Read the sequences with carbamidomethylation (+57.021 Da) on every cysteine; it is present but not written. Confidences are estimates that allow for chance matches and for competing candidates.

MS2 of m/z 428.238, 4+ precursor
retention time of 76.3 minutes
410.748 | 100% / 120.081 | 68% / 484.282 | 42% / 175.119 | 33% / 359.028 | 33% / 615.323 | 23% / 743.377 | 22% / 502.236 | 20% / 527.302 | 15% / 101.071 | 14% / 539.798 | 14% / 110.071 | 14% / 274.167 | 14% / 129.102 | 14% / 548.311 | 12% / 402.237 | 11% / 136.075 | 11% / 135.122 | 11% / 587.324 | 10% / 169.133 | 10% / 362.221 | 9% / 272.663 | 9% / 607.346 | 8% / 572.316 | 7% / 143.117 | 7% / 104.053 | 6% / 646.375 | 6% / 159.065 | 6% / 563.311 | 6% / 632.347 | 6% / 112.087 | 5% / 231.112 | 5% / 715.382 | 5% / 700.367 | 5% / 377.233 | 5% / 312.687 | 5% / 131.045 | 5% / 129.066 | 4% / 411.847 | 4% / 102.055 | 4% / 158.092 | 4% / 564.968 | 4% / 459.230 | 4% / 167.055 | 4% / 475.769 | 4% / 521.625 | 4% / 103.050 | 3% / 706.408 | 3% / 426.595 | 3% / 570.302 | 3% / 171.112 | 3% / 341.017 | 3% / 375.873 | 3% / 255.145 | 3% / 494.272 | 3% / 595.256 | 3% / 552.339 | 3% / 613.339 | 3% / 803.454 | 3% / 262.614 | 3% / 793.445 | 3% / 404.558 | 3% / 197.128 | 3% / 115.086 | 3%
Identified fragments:
- 175.119: y1+
- 312.687: y5++
- 362.221: y6++
- 410.748: y7++
- 274.167: y7+++
- 484.282: y8++
- 548.311: y9++
- 527.302: y14+++
- 131.045: b1+
- 502.236: b5+
- 615.323: b6+
- 743.377: b7+
- 158.092: y1-NH3+
- 607.346: y5-NH3+
- 706.408: y6-NH3+
- 803.454: y7-NH3+
- 402.237: y7-NH3++
- 475.769: y8-NH3++
- 539.798: y9-NH3++
- 103.050: a1+
- 587.324: a6+
- 715.382: a7+
- 129.066: internal-AG
- 143.117: internal-GL-CO
- 169.133: internal-PV-CO
- 171.112: internal-GL
- 197.128: internal-PV
- 646.375: internal-PVGRVH
- 101.071: imm(Q)
- 110.071: imm(H)
- 112.087: imm(R-NH3)
- 120.081: imm(F)
Matches:
1. [+43.0058]-SSRAGLQFPVGRVHR | firm, 99%
Matched intensity: 73%; Bond coverage: 8 of 14; Measured neutral mass: 1708.923 Da

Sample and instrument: Species: Homo sapiens. Proteomic profiling of the brain-metastatic breast cancer cell line 231-BR, looking for biomarkers and therapeutic targets of brain metastasis. The runs appear to be fractions or samples (S1-S4) with replicate injections. Peptides were produced with trypsin as the protease. Fragmentation used: HCD.